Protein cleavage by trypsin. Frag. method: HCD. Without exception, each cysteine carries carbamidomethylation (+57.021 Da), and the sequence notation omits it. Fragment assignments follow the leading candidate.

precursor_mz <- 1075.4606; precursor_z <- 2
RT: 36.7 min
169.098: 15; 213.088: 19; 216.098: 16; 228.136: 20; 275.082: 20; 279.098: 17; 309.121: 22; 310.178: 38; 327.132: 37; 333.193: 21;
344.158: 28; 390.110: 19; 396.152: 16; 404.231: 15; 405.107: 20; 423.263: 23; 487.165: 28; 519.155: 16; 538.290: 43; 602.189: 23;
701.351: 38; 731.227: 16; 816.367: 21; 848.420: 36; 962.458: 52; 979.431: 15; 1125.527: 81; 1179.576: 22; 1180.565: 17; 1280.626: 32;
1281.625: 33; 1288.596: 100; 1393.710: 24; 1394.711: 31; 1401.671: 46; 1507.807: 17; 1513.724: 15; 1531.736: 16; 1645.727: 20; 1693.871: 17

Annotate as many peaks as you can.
[(310.178, "y2 +YK"), (423.263, "y3 +L"), (538.290, "y4 +D"), (701.351, "y5 +Y"), (848.420, "y6 +F"), (962.458, "y7 +N"), (1125.527, "y8 +Y"), (1288.596, "y9 +Y"), (1401.671, "y10 +L"), (1645.727, "y12 +DE"), (213.088, "b2-H2O"), (327.132, "b3-H2O"), (487.165, "b4-H2O"), (602.189, "b5-H2O"), (731.227, "b6-H2O"), (216.098, "int(TN)"), (275.082, "int(NC)"), (279.098, "int(YD)"), (390.110, "int(NCD)"), (405.107, "int(CDE)"), (519.155, "int(NCDE)")]

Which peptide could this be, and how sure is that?
ETNCDELYYNFYDLYK
Confidence: 99%

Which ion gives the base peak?
The peak at m/z 1288.596 is the ion y9, which here means the last 9 residues (YYNFYDLYK), charge 1+.

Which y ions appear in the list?
y2, y3, y4, y5, y6, y7, y8, y9, y10 and y12.